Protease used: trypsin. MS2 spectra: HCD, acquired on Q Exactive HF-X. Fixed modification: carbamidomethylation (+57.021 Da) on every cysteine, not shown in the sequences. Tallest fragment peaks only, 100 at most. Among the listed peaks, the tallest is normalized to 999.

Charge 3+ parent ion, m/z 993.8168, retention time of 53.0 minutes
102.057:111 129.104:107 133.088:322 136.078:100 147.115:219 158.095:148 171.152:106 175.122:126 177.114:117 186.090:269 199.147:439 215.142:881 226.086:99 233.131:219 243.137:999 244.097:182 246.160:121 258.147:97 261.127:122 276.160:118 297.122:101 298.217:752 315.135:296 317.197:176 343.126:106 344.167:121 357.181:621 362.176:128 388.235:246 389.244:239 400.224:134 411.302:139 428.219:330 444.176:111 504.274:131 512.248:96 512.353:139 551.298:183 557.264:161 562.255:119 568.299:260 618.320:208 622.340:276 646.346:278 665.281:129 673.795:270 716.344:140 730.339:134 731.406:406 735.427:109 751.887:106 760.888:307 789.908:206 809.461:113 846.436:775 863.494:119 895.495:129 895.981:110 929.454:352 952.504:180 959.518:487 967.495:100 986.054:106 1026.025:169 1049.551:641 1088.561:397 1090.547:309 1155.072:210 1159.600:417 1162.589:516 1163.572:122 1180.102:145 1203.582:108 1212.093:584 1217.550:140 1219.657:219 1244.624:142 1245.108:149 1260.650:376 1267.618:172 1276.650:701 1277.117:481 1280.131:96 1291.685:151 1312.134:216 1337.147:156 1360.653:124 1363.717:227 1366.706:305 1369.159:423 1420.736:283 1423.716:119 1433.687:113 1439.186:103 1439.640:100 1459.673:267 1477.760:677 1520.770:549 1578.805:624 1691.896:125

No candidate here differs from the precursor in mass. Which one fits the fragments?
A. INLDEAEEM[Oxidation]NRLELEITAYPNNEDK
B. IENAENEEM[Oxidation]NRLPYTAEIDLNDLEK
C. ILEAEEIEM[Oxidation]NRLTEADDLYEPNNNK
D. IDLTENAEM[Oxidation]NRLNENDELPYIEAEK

IENAENEEM[Oxidation]NRLPYTAEIDLNDLEK, choice B.

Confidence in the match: 99%
Peak annotations: 147.115 (y1+); 276.160 (y2+); 389.244 (y3+); 504.274 (y4+); 618.320 (y5+); 731.406 (y6+); 846.436 (y7+); 959.518 (y8+); 1088.561 (y9+); 1159.600 (y10+); 1260.650 (y11+); 1423.716 (y12+); 1520.770 (y13+); 760.888 (y13++); 952.504 (y16++); 1026.025 (y17++); 1090.547 (y18++); 1155.072 (y19++); 1212.093 (y20++); 1312.134 (y22++); 1369.159 (y23++); 1433.687 (y24++); 243.137 (b2+); 357.181 (b3+); 428.219 (b4+); 557.264 (b5+); 673.795 (b11++); 1459.673 (b12+); 730.339 (b12++); 129.104 (y1-H2O+); 258.147 (y2-H2O+); 751.887 (y13-H2O++); 1203.582 (y20-NH3++); 1267.618 (y21-H2O++); 1280.131 (y22-CH4SO++); 1337.147 (y23-CH4SO++); 1360.653 (y23-NH3++); 665.281 (b11-NH3++); 215.142 (a2+); 400.224 (a4+); 158.095 (int(NA-CO)); 186.090 (int(NA)); 226.086 (int(EN-H2O)); 233.131 (int(PY-CO)); 244.097 (int(EN)); 261.127 (int(PY)); 297.122 (int(ENA-H2O)); 315.135 (int(ENA)); 344.167 (int(PYT-H2O)); 362.176 (int(PYT)); 444.176 (int(ENAE)); 562.255 (int(PYTAE)); 102.057 (Imm-E); 136.078 (Imm-Y)